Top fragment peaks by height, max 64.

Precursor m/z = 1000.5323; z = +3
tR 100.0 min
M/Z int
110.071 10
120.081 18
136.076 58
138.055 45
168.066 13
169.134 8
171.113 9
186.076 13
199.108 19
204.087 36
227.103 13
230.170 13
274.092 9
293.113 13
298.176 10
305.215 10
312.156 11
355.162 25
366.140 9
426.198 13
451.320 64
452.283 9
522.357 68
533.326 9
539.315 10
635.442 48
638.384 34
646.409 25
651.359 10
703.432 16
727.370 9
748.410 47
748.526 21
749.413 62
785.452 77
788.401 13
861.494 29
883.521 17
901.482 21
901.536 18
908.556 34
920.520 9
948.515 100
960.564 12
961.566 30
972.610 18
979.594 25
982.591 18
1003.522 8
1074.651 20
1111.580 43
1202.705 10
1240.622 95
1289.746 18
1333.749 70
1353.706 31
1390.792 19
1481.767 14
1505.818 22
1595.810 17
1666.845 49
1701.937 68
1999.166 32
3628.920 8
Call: (+304.21)-FSVFYYEIQNAPEQAC(+57.02)LLAK(+304.21) - very strong
Modified residues: a TMTpro tag on the N-terminus, carbamidomethylation on C16 and a TMTpro tag on K20; Chemical formula: C127[13C]14H213N27[15N]4O38S; Mass error: -0.3 ppm; Cleavages seen: 17 of 19; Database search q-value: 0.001; Organism: Rattus norvegicus; Neutral mass: 2998.575 Da; Order not shown by the fragments: P12-Q14
Annotated peaks: 451.320: y1 | 522.357: y2 | 635.442: y3 | 748.526: y4 | 908.556: y5 | 979.594: y6 | 1333.749: y9 | 452.283: b1 | 539.315: b2 | 638.384: b3 | 785.452: b4 | 948.515: b5 | 1111.580: b6 | 1240.622: b7 | 1353.706: b8 | 1481.767: b9 | 1595.810: b10 | 1666.845: b11 | 920.520: a5 | 199.108: internal PE-CO | 227.103: internal PE | 293.113: internal YE | 355.162: internal PEQ | 426.198: internal APEQ | 120.081: F immonium | 136.076: Y immonium | 305.215: whole tag

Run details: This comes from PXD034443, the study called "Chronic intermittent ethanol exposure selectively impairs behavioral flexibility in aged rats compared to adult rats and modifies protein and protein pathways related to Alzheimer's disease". Organism(s): Rattus norvegicus. Recorded for this sample: material: hippocampus; time: young adult (8 weeks old at start); tmt mix: ethanol gavage and water gavage rats; fraction: 13. The digesting enzyme was trypsin. The instrument used was Q Exactive HF.